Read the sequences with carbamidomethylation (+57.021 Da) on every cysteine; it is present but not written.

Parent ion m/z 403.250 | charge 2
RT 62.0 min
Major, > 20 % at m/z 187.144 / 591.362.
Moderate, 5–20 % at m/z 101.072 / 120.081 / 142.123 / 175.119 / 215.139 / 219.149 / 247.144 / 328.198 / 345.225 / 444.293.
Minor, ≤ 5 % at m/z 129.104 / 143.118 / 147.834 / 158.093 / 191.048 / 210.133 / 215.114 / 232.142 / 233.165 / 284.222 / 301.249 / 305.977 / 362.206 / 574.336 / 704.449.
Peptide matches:
  TIFVLGR	0.99
Calculated monoisotopic mass: 804.4858 Da
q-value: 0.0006
Source protein: Ferrous iron transport protein B (feoB, Q18C39)
Fragment ions: 120.081 (immonium F), 158.093 (y1-NH3), 175.119 (y1), 187.144 (a2), 215.114 (y2-NH3), 215.139 (b2), 219.149 (int FV-CO), 232.142 (y2), 247.144 (int FV), 328.198 (y3-NH3), 345.225 (y3), 362.206 (b3), 444.293 (y4), 574.336 (y5-NH3), 591.362 (y5), 704.449 (y6)

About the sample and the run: The biological material was derived from Clostridioides difficile 630. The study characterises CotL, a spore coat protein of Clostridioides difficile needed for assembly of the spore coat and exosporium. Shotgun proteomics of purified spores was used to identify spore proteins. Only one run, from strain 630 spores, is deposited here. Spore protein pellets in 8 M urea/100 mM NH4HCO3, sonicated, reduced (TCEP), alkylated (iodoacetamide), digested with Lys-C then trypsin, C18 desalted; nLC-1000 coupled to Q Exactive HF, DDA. Enzyme: trypsin. Spectra from Q Exactive HF, fragmentation method HCD.